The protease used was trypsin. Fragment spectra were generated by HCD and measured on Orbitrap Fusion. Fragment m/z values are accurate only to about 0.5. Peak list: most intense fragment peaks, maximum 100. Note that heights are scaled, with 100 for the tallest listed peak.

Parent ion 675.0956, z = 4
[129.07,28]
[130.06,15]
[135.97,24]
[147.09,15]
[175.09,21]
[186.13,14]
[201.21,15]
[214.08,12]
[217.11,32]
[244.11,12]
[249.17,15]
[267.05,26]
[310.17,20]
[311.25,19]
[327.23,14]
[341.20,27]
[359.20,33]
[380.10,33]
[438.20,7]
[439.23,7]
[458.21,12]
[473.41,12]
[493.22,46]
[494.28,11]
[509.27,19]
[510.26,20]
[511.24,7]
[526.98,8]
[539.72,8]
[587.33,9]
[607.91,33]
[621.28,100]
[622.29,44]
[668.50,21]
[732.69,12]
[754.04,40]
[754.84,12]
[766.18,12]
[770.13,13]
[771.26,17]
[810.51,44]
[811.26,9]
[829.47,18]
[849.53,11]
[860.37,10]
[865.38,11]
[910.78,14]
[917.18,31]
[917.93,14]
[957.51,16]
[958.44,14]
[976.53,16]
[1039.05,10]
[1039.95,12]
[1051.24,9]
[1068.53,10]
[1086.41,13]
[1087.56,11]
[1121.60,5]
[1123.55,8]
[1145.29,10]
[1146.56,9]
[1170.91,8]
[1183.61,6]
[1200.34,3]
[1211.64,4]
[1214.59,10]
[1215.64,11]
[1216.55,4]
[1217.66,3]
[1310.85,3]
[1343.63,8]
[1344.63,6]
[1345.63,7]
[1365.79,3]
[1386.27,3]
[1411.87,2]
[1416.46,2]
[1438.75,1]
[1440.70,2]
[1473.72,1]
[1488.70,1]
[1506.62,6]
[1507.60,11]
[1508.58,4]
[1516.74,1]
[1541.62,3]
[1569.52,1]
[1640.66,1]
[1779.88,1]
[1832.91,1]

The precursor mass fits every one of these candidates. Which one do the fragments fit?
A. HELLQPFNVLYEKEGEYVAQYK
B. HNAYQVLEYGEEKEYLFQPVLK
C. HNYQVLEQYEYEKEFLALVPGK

Chosen: A (HELLQPFNVLYEKEGEYVAQYK).

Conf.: very strong, 99%
Labelled peaks: 621.28 = b5; 493.22 = b4; 622.29 = b5 isotope; 810.51 = y13^2; 754.04 = y12^2; 607.91 = y10^2; 380.10 = b3; 917.18 = y15^2; 129.07 = y1-H2O; 267.05 = b2; 135.97 = imm. Y; 310.17 = y2; 509.27 = y4; 771.26 = y6; 957.51 = y8; 147.09 = y1; 1086.41 = y9; 865.38 = b7; 494.28 = b4 isotope; 1087.56 = y9 isotope; 860.37 = y14^2; 1214.59 = y10; 1039.05 = y17^2; 1068.53 = y9-H2O; 811.26 = y20^3; 539.72 = b9^2; 1343.63 = y11; 438.20 = y3; 1344.63 = y11 isotope; 1506.62 = y12; 1121.60 = b19-H2O^2; 1832.91 = y15; 1779.88 = b15-H2O